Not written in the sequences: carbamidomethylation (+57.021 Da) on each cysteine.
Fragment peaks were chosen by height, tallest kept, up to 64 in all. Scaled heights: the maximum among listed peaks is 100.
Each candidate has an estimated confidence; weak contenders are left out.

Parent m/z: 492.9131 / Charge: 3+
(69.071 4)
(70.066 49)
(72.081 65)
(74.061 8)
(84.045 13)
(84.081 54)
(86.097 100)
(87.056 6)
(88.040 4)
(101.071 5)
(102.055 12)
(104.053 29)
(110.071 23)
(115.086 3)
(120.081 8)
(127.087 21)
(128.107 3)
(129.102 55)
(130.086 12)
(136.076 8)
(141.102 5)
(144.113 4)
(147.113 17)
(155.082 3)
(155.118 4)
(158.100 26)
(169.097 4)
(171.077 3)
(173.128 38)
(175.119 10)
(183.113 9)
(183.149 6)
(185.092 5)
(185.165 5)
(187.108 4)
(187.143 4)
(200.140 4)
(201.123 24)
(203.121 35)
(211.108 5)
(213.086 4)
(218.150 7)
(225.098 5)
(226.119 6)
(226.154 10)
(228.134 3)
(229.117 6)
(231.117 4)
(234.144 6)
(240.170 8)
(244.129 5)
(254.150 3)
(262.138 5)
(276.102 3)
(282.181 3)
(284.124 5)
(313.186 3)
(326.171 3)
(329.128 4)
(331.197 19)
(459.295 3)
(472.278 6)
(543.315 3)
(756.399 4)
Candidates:
1. MVSIVEEDDKPSK: high
Mods: none
Molecular formula: C62H105N15O24S
Calculated mass: 1475.7178 Da
Error: -0.2 ppm
Observed mass: 1475.717 Da
Residues whose order the peaks leave open: M1-V2, S3-D9
Ion assignments: imm L/I 86.10; imm V 72.08; y1-H2O+ 129.10; imm K-NH3 84.08; imm P 70.07; internal SI-CO 173.13; a2+ 203.12; imm M 104.05; internal SI 201.12; y3+ 331.20; y1+ 147.11; imm E-H2O 84.05; y1-NH3+ 130.09; imm E 102.06; internal KP 226.15; internal SI-H2O 183.11; y1++ 74.06; y2+ 234.14; internal VE 229.12; internal PS 185.09; internal VE-H2O 211.11; internal DK 244.13; imm D 88.04; b2+ 231.12; internal VS-H2O 169.10; internal VS 187.11; y3-H2O+ 313.19; y4+ 459.30

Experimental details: Enzyme used for proteolysis: trypsin. The experiment used HCD for fragmentation.